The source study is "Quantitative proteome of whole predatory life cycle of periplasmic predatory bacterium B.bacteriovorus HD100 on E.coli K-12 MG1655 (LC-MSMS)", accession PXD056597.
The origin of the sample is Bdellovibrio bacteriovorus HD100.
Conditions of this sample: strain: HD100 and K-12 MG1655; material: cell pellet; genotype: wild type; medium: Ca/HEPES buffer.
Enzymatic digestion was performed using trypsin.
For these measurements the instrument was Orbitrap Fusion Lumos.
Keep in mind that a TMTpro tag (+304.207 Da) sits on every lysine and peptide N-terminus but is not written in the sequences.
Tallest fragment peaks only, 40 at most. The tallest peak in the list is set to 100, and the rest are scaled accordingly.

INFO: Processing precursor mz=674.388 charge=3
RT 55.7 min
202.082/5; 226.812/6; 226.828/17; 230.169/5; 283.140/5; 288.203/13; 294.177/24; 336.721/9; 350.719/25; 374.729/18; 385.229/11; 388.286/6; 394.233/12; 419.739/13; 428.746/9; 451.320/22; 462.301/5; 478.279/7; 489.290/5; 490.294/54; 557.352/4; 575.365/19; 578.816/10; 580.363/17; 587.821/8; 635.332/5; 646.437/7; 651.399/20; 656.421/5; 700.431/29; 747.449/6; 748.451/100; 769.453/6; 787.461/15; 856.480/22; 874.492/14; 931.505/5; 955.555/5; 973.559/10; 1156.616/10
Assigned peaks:
- 451.32: y1
- 580.36: y2
- 651.40: y3
- 748.45: y4
- 374.73: y4 2+
- 490.29: b2
- 700.43: b4
- 787.46: b5
- 874.49: b6
- 973.56: b7
- 769.45: b5-H2O
- 856.48: b6-H2O
- 955.56: b7-H2O
- 1156.62: b9-H2O
- 462.30: a2
- 202.08: int NS
What it could be: {"GQPLSSVNSVPAEK": "99%"}
Modifications: only the fixed ones | Theoretical neutral mass: 2020.1450 Da | Intensity explained: 60% | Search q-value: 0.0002 | Protein match: Fibronectin type-III domain-containing protein (Bd3027, Q6MIW8) | Location: 1022-1035 | Order not fixed by the main ion series: G1-Q2, P3-L4, N8-V10